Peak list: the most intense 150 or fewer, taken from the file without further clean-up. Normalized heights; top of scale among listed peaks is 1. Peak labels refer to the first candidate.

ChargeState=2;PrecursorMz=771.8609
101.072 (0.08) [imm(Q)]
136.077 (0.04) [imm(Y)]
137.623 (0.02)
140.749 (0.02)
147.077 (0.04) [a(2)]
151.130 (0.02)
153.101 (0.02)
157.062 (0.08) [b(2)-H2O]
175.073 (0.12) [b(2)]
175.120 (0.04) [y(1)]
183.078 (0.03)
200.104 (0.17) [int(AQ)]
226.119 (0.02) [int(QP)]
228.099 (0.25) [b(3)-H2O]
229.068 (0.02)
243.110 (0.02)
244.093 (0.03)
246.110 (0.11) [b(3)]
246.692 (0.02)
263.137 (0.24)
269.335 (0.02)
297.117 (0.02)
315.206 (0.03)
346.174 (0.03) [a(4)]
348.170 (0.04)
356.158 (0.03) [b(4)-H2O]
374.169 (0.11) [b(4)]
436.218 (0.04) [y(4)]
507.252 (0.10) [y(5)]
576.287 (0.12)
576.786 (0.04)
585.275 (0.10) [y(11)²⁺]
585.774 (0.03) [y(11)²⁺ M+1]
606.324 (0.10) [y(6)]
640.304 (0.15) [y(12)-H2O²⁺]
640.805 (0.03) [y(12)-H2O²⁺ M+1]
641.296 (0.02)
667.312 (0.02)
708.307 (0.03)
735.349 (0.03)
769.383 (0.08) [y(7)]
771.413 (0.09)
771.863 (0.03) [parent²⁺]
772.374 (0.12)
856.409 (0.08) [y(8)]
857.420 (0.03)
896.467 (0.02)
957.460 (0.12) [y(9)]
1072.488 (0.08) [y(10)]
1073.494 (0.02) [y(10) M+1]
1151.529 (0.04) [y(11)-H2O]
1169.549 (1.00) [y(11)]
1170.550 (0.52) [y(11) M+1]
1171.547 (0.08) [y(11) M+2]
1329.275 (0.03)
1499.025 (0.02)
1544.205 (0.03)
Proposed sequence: SSAQPDTSYVASSSR (almost certain)
Mods: none | Molecular formula: C62H99N19O27 | Calculated mass: 1541.6958 Da | Error: +7.4 ppm | Matched intensity: 76% | Protein: Telomerase Cajal body protein 1 (WRAP53, Q9BUR4) | Taxon: Homo sapiens

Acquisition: Biological source: Homo sapiens. Recorded for this sample: method: Q Exactive, LC-MS/MS. Tandem mass spectra were obtained by HCD.